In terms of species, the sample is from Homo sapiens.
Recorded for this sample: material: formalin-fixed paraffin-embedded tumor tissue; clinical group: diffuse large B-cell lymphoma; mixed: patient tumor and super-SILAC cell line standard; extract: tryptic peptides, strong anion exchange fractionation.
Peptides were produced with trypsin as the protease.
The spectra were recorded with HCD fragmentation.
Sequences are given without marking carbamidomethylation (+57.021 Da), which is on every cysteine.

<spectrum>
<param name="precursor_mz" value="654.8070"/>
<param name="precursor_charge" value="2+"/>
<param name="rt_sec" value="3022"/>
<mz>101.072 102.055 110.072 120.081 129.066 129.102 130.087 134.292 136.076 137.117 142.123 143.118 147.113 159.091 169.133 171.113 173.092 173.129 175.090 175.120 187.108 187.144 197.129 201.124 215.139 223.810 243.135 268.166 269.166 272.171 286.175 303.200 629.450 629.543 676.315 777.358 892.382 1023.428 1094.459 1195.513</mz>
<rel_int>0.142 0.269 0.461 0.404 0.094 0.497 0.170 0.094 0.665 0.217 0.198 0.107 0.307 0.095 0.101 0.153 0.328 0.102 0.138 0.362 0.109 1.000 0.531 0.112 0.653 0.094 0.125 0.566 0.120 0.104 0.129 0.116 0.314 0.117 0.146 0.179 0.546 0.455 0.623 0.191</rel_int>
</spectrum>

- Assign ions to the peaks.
  102.055	imm(E)
129.102	y1-H2O
130.087	y1-NH3
147.113	y1
173.092	int. TA
187.144	a2
197.129	b2-H2O
215.139	b2
268.166	b3-H2O
286.175	b3
303.200	y3
676.315	y6
777.358	y7
892.382	y8
1023.428	y9
1094.459	y10
1195.513	y11

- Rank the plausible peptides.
  1) ITAMDTEDQ[Deamidated]GVK	99%

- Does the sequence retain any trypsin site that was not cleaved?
  The peptide contains none.